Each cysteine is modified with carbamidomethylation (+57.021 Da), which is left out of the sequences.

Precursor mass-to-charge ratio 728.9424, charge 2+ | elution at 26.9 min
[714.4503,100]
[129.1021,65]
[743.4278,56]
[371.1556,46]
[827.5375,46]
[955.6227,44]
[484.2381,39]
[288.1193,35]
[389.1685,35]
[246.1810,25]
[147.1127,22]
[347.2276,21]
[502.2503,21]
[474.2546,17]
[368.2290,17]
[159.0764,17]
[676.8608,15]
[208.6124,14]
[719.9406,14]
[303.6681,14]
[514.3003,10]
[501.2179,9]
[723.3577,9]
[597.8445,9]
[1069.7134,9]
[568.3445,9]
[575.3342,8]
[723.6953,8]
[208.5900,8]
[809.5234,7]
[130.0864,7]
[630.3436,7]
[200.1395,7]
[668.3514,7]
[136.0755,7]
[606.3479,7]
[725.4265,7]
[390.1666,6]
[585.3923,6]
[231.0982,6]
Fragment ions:
  147.11 y1 +K
  246.18 y2 +V
  347.23 y3 +T
  714.45 y7
  827.54 y8 +I
  955.62 y9 +K
  585.39 y11(2+) +TI
  159.08 b2 +TG
  288.12 b3 +E
  389.17 b4 +T
  502.25 b5 +I
  630.34 b6 +K
  743.43 b7 +I
  606.35 b12(2+)
  129.10 y1-18
  130.09 y1-17
  809.52 y8-18
  371.16 b4-18
  484.24 b5-18
  725.43 b7-18
  597.84 b12-17(2+)
  474.25 a5
  719.94 prec-18(2+)
  200.14 int(AK)
  231.10 int(ET)
  368.23 int(PAAK)
  568.34 int(PAAKTV)
Best hit: TGETIKIPAAKTVK (very strong, 99%)
Precursor error: +2.9 ppm
Backbone bonds with an ion: 9 of 13
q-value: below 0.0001
Source protein: Bacterial DNA-binding family protein (hupB, A0A081V8L5)
Protein positions: 65-78
Measured neutral mass: 1455.870 Da

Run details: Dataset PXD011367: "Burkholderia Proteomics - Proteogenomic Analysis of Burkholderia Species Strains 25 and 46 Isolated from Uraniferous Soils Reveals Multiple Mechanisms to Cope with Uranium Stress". The sample comes from Burkholderia sp. H5.7(2011). The sample was digested using trypsin. The experiment used Q Exactive as its mass spectrometer.